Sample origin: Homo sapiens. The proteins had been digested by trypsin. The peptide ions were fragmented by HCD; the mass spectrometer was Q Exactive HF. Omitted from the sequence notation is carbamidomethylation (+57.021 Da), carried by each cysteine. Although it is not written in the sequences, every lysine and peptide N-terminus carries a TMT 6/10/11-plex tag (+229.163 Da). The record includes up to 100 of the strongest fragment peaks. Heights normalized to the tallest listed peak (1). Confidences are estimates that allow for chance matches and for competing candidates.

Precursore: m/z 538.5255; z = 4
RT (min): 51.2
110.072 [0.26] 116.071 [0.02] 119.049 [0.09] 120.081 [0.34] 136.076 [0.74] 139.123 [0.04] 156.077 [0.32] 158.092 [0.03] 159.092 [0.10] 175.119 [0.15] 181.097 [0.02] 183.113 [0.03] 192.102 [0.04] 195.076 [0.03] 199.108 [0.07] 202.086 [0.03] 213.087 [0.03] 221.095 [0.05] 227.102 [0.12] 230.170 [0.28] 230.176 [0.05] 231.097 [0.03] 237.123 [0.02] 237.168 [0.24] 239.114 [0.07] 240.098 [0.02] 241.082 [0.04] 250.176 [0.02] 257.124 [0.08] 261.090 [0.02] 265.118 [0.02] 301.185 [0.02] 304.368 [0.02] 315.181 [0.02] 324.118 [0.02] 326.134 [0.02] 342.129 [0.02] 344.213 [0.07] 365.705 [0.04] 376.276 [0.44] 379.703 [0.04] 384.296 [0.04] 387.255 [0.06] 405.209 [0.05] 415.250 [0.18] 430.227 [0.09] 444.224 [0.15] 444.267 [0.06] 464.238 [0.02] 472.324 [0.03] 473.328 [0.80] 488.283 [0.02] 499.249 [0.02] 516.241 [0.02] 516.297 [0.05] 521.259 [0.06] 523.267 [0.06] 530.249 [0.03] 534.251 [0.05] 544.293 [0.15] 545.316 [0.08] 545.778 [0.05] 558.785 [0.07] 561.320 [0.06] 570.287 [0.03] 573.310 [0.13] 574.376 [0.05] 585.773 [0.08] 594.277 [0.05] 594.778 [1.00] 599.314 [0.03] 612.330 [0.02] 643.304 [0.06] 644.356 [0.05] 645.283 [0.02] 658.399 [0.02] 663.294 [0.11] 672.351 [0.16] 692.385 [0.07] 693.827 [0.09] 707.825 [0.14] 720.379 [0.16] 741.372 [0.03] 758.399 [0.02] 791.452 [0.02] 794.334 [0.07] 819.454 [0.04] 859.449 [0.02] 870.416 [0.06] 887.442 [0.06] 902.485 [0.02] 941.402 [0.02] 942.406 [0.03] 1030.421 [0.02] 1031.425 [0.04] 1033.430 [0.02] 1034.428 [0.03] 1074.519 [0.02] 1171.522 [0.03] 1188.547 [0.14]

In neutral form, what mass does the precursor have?
Applying (m/z − 1.00728) × 4 yields 2150.073 Da.

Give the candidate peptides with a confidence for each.
NREEEWDPEYTPK
ID confidence: very high, 99%

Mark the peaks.
Y immonium (136.076); W immonium (159.092); int. TP-H2O (181.097); int. TP (199.108); int. DP (213.087); int. PE (227.102); cleaved tag (230.170); int. YT-CO (237.123); y2++ (237.168); int. YT (265.118); b3++ (315.181); int. DPE-H2O (324.118); int. DPE (342.129); b1 (344.213); y1 (376.276); b4++ (379.703); b5++ (444.224); a2 (472.324); y2 (473.328); y3 (574.376); b7-H2O++ (585.773); b7++ (594.778); b3-NH3 (612.330); b8++ (643.304); b9++ (707.825); b4-NH3 (741.372); b4 (758.399); a5 (859.449); b5-NH3 (870.416); b5 (887.442); b7-NH3 (1171.522); b7 (1188.547)
Likely interfering peptide: GGAEQFMEETER/3 at m/z 538.25, with y1 (175.119); y3 (405.209); b3 (415.250); y4 (534.251); b4 (544.293); y5 (663.294); b5 (672.351); y6 (794.334); y7 (941.402)